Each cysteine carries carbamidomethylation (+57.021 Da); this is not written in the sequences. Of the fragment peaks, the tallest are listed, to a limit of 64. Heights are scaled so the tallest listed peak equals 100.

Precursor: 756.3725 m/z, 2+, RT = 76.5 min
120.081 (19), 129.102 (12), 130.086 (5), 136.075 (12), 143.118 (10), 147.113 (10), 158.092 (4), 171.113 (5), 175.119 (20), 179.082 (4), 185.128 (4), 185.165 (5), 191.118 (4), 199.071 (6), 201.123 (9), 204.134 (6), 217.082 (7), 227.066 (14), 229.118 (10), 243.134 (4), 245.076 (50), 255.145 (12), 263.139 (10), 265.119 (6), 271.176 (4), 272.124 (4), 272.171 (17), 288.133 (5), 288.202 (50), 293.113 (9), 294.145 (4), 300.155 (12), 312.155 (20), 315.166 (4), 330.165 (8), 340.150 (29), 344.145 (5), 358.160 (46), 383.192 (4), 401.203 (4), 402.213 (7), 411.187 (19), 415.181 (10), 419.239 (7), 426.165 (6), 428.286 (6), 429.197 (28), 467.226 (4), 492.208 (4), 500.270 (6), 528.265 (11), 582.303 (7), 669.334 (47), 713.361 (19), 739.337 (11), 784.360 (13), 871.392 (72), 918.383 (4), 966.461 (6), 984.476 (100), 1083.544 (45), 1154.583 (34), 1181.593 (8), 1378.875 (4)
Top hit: Q[+0.9840]DIAVISDSYFPR - 99%
Formula: C68H102N16O23 | Calculated mass: 1510.7304 Da | Mass error: +0.0 ppm | Share of listed intensity explained: 73% | Backbone bonds with an ion: 11 of 12 | Taxon: Homo sapiens
Peaks accounted for: 175.119 [y(1)], 272.171 [y(2)], 419.239 [y(3)], 582.303 [y(4)], 669.334 [y(5)], 784.360 [y(6)], 871.392 [y(7)], 984.476 [y(8)], 1083.544 [y(9)], 1154.583 [y(10)], 245.076 [b(2)], 358.160 [b(3)], 429.197 [b(4)], 528.265 [b(5)], 158.092 [y(1)-NH3], 255.145 [y(2)-NH3], 402.213 [y(3)-NH3], 966.461 [y(8)-H2O], 227.066 [b(2)-H2O], 340.150 [b(3)-H2O], 411.187 [b(4)-H2O], 217.082 [a(2)], 330.165 [a(3)], 401.203 [a(4)], 500.270 [a(5)], 143.118 [int(AV-CO)], 171.113 [int(AV)], 185.128 [int(IA)], 201.123 [int(IS)], 229.118 [int(DI)], 300.155 [int(DIA)], 120.081 [immonium F], 136.075 [immonium Y]

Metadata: Biological source: Homo sapiens. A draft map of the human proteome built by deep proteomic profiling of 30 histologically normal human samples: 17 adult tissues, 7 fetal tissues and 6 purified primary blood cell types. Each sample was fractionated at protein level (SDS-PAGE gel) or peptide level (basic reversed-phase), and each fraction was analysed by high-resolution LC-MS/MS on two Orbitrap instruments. Experimental condition: clinical group: histologically normal; time: fetal; material: placenta; extract: basic reversed-phase peptide fractionation; method: basic reversed-phase fractionation, LTQ Orbitrap Elite; fraction: 06. Digested with trypsin. Spectra were acquired by HCD fragmentation.